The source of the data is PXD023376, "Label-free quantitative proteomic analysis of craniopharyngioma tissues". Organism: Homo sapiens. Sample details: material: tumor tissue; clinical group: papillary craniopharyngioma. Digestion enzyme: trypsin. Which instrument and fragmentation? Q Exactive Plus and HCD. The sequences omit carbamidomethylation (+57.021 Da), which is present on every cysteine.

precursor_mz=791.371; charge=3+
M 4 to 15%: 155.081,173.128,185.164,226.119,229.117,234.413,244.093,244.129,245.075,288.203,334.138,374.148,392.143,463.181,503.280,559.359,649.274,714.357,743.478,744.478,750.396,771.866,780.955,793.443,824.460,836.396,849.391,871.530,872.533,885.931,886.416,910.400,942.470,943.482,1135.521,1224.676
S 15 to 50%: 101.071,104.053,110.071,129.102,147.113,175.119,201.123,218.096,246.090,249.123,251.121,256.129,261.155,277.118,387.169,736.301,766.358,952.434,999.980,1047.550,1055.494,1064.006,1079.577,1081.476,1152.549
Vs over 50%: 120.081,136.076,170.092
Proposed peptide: NMQDLVEDFKNKYEDEINK (prob. 0.99)
PTMs: none
Theoretical neutral mass: 2371.1002 Da
Intensity explained: 52%
Bonds covered: 12 of 18
Observed mass: 2371.091 Da
Residues the ladder does not order: N1-M2, F9-K10, N11-K12, Y13-D15, E16-I17
Fragment matches: F immonium = 120.081, Y immonium = 136.076, a2 = 218.096, y1-18 = 129.102, y16^2 = 999.980, M immonium = 104.053, y2 = 261.155, Q immonium = 101.071, y17-17^2 = 1055.494, internal DL-28 = 201.123, y17^2 = 1064.006, y1 = 147.113, b2 = 246.090, y9 = 1152.549, y11^2 = 714.357, internal DL = 229.117, y4 = 503.280, y13^2 = 836.396, internal EDF = 392.143, y14^2 = 885.931, y7 = 910.400, b3 = 374.148, y2-17 = 244.129, internal QD = 244.093, y9-17 = 1135.521, internal ED = 245.075, y15^2 = 942.470, y12^2 = 771.866